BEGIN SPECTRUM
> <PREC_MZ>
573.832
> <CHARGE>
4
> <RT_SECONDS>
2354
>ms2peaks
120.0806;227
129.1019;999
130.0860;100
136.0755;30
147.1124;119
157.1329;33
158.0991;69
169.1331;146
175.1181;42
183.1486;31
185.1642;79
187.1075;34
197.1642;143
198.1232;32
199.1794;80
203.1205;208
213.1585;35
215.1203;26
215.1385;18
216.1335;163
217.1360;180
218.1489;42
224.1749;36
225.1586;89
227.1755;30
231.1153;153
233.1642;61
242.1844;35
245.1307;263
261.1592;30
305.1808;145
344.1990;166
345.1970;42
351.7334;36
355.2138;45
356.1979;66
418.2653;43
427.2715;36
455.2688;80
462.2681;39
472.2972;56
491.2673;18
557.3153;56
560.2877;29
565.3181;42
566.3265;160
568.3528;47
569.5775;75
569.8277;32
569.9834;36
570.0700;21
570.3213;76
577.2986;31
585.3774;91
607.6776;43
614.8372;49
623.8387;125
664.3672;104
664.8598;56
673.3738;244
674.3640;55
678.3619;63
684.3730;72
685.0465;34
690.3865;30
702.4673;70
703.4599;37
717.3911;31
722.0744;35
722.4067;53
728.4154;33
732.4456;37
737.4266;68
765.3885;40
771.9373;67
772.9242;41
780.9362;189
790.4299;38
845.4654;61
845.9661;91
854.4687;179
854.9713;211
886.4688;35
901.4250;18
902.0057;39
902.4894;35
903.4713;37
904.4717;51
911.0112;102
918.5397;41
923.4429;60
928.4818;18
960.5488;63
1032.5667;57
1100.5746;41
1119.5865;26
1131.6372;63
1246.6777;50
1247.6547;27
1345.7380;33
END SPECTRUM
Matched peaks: 147.11 is y1 +K, 218.15 is y2 +A, 305.18 is y3 +S, 418.27 is y4 +I, 351.73 is y6++ +RK, 918.54 is y8 +TD, 1032.57 is y9 +N, 1131.64 is y10 +V, 566.33 is y10++, 1246.68 is y11 +D, 623.84 is y11++, 1345.74 is y12 +V, 673.37 is y12++, 737.43 is y13++ +K, 780.94 is y14++ +S, 854.47 is y15++ +F, 569.98 is y15+++, 911.01 is y16++ +I, 607.68 is y16+++, 960.55 is y17++ +V, 684.37 is y18+++ +M, 722.07 is y19+++ +L, 242.18 is b2 +KL, 472.30 is b4 +MV, 585.38 is b5 +I, 732.45 is b6 +F, 129.10 is y1-H2O, 130.09 is y1-NH3, 557.32 is y10-H2O++, 614.84 is y11-H2O++, 664.37 is y12-H2O++, 664.86 is y12-NH3++, 728.42 is y13-H2O++, 771.94 is y14-H2O++, 845.47 is y15-H2O++, 902.01 is y16-H2O++, 224.17 is b2-H2O, 225.16 is b2-NH3, 355.21 is b3-H2O, 356.20 is b3-NH3, 455.27 is b4-NH3, 568.35 is b5-NH3, 569.58 is prec-NH3++++, 185.16 is internal-VI-CO, 198.12 is internal-SK-H2O, 203.12 is internal-MV-CO, 213.16 is internal-VI, 216.13 is internal-SK, 217.14 is internal-LM-CO, 231.12 is internal-MV, 233.16 is internal-IF-CO, 245.13 is internal-LM, 261.16 is internal-IF, 344.20 is internal-LMV, 462.27 is internal-FSKV, 491.27 is internal-MVIF, 120.08 is immonium F, 569.83 is prec-NH3++++ iso1, 722.41 is y19+++ iso1, 845.97 is y15-H2O++ iso1, 854.97 is y15++ iso1
Sequences that fit:
1. KLMVIFSKVDVNTDRKISAK: confident
Mods: none
Formula: C102H178N28O29S
Monoisotopic mass: 2291.3035 Da
Share of listed intensity explained: 78%
Protein: 45 kDa calcium-binding protein (SDF4, Q9BRK5)
Protein's organism: Homo sapiens
Neutral mass: 2291.299 Da
Order taken from the database: T13-D14, R15-K16

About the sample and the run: Species of origin: Homo sapiens. The peptides result from digestion with trypsin. The fragmentation method was HCD.